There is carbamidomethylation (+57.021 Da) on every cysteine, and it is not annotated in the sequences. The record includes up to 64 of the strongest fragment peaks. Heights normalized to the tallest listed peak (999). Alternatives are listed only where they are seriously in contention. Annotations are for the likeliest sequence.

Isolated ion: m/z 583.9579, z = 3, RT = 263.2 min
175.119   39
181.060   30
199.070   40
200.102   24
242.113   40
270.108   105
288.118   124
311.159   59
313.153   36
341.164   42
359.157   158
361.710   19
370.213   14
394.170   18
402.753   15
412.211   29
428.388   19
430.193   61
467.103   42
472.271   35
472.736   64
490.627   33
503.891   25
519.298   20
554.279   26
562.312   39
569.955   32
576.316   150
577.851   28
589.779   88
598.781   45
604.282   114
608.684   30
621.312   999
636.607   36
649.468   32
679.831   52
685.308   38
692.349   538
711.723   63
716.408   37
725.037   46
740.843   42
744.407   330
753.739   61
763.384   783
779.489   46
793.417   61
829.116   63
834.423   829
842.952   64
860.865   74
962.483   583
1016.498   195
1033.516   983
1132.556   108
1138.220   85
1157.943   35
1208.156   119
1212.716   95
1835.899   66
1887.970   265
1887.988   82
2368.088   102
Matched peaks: 621.312 y4 | 1033.516 y9 | 834.423 y7 | 763.384 y6 | 962.483 y8 | 692.349 y5 | 1016.498 y9-NH3 | 359.157 b4 | 288.118 b3 | 604.282 y4-NH3 | 270.108 b3-H2O | 430.193 b5 | 311.159 y4++ | 199.070 b2-H2O | 175.119 y1 | 200.102 internal-AQ
Call: [Acetyl]-SSAAASTVAQAAAPYWR
Est. probability: 99%
Modified residues: acetylation on the N-terminus
Calculated monoisotopic mass: 1748.8482 Da
Error: +2.1 ppm
Matched intensity: 66%
Bonds covered: 10 of 16
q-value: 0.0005
From protein: Uncharacterized protein (LOC112283598, A9U091)
Measured neutral mass: 1748.852 Da
Residues whose order the peaks leave open: S1-A3, S6-V8, P14-W16

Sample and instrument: The sample was obtained from Physcomitrium patens. Proteolytic enzyme: trypsin. The mass spectrometer used for acquisition was LTQ Orbitrap Velos.